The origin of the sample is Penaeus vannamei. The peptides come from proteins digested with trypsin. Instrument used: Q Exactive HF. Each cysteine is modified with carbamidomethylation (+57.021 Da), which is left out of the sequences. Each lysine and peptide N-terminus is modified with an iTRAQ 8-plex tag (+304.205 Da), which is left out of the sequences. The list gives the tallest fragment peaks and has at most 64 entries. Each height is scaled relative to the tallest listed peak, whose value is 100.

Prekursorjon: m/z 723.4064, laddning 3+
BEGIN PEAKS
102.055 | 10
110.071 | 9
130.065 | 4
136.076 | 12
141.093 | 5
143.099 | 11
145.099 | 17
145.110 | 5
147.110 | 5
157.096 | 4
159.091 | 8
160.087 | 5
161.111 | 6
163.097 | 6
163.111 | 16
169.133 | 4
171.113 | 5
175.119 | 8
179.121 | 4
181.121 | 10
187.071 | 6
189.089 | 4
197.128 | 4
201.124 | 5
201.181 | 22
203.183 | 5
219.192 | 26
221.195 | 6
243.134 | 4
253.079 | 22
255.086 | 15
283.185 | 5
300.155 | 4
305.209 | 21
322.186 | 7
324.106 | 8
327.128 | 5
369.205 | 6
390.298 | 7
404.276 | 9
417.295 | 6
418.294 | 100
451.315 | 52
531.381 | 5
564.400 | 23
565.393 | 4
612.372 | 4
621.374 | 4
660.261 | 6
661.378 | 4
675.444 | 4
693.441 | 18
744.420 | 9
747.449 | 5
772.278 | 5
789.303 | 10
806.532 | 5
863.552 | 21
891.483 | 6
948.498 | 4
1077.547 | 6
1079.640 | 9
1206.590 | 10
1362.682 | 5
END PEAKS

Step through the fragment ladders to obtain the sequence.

With a charge of 3+, the precursor at m/z 723.4064 amounts to 2167.197 Da as a neutral molecule.

The y-ion series, read from the C-terminus, with a start of 19.018 (water plus a proton):
y1 451.315: +432.297 = K(+304.21)
y2 564.400: +113.085 = L/I
y3 693.441: +129.041 = E
y4 806.532: +113.091 = L/I
y5 863.552: +57.020 = G
From the final y ion to the full peptide (MH+): 1304.65 = a stretch of undetermined residues

From a start of one proton (1.007), the b ions read from the N-terminal end:
b1 418.294: +417.287 = L/I with the terminal +304.21
b ion 744.420: +326.126 = perhaps Y + Y
b ion 891.483: +147.063 = F
b ion 948.498: +57.015 = G
b ion 1077.547: +129.049 = E
b ion 1206.590: +129.043 = E
b ion 1362.682: +156.092 = possibly R, or G + V

Given the precursor mass, the b ion at 1206.590 and the y ion at 863.552 break bonds that are 99.07 apart: V

The steps fix L{326.126}FGEEVGLELK, where a mass stands for residues that they leave open. Each L may be isoleucine.

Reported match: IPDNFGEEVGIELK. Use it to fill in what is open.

326.126 Da is PDN, whose residues add up to 326.123.
Its calculated mass is 2167.199 Da, and the precursor gives 2167.197.

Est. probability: 0.99
Annotated peaks: y1 451.32, y2 564.40, y3 693.44, y4 806.53, y5 863.55, b1 418.29, b4 744.42, b5 891.48, b6 948.50, b7 1077.55, b8 1206.59, b10 1362.68, b3-H2O 612.37, a1 390.30, internal VG 157.10, internal GI 171.11, internal GE 187.07, internal IE 243.13, internal GIE 300.16, internal PDN 327.13, internal PDNFGE 660.26, imm E 102.06, cleaved tag 305.21